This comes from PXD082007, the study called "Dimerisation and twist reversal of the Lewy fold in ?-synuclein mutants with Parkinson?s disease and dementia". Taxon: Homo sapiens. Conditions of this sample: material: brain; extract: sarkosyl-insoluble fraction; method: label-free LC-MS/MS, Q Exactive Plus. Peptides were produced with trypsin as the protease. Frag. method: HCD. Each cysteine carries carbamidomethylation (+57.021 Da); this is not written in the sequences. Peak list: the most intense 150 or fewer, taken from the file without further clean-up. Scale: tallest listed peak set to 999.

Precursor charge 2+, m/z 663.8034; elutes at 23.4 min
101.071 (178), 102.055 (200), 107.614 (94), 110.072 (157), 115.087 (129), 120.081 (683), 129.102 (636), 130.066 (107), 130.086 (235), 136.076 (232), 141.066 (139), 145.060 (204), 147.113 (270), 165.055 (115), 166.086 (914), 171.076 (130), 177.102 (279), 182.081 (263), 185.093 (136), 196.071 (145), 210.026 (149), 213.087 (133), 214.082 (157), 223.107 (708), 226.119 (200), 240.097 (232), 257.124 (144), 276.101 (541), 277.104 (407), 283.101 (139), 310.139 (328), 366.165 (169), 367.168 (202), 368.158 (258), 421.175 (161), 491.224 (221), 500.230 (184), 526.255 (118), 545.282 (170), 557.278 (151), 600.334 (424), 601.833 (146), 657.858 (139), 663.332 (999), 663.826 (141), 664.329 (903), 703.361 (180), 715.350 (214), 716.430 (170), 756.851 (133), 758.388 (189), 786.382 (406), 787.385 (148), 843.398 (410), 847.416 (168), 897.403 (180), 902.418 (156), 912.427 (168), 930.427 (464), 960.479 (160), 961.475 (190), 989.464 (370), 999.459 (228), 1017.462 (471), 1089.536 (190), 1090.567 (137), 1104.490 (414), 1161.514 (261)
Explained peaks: 166.086 [y1] | 223.107 [y2] | 310.139 [y3] | 557.278 [b7] | 715.350 [b9] | 786.382 [b10] | 843.398 [b11] | 930.427 [b12] | 1017.462 [b13] | 1104.490 [b14] | 1161.514 [b15] | 912.427 [b12-H2O] | 999.459 [b13-H2O] | 500.230 [b13-H2O 2+] | 758.388 [a10] | 120.081 [immonium F] | 787.385 [b10 iso1]
Sequence: GGAGGTRSAAGSSSGF
Reliability: 99%
Mods: none | Calculated mass: 1325.5960 Da | Mass error: -2.8 ppm | Matched intensity: 35% | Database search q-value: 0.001 | Precursor neutral mass: 1325.592 Da | Stretches of unproven order: G1-R7, S8-A9